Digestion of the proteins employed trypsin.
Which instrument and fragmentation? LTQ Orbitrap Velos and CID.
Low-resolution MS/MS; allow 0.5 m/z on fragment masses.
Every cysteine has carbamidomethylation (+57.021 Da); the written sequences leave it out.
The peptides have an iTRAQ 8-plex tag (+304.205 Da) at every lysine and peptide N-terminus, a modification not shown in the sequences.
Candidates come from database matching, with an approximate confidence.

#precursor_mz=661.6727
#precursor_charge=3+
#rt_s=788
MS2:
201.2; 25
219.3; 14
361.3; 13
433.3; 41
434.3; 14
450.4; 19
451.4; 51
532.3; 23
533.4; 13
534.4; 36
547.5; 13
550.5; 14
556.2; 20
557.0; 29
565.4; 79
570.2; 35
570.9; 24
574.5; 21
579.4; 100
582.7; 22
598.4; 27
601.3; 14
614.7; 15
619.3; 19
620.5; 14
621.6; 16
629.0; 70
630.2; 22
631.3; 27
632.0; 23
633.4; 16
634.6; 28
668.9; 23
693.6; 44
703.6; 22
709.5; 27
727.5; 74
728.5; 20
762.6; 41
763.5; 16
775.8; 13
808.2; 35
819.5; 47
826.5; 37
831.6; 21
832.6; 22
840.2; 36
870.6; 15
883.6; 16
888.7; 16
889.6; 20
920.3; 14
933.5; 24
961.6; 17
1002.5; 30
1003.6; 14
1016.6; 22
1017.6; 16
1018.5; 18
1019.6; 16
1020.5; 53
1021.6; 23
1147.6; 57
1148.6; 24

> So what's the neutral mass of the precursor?
It is 1981.996 Da, since (m/z − 1.00728) × 3 gives that value.

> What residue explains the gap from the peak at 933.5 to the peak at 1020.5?
The spacing of 87.0 matches serine (S), whose residue mass is 87.0.

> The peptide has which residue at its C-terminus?
K = lysine.

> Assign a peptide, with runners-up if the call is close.
QVDGDNSHVEM(ox)K (confident, 99%)

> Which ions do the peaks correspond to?
* 451.4 = y1
* 598.4 = y2
* 727.5 = y3
* 826.5 = y4
* 668.9 = y9^2+
* 775.8 = y11^2+
* 433.3 = b1
* 532.3 = b2
* 819.5 = b5
* 933.5 = b6
* 1020.5 = b7
* 579.4 = b8^2+
* 629.0 = b9^2+
* 693.6 = b10^2+
* 709.5 = y3-18
* 1002.5 = b7-18
* 619.3 = a3
* 728.5 = y3 13C
* 1003.6 = b7-18 13C
* 1021.6 = b7 13C

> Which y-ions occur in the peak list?
y1, y2, y3, y4, y9 and y11.

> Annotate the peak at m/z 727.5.
m/z: 727.5 | Ion: y3 | Description: the last 3 residues (EMK), charge 1+